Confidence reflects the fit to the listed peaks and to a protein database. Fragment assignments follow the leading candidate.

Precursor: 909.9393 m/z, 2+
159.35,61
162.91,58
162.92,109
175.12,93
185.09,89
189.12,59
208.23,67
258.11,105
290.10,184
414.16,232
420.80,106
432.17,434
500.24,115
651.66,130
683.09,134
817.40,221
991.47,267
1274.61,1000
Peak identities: 817.40 (y8), 991.47 (y10 +SS), 1274.61 (y13 +PSV), 290.10 (b3 +SSD), 432.17 (b5 +AA), 414.16 (b5-H2O), 185.09 (internal-PS), 258.11 (internal-DAA)
Proposed peptides:
* SSDAALPSVSSPSSQAAEK 90%
Modified residues: none
Monoisotopic mass: 1817.8643 Da
Intensity explained: 73%
Backbone bonds with an ion: 5 of 18
Precursor neutral mass: 1817.864 Da

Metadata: The protease used was trypsin. Mass spectrometer: Q Exactive.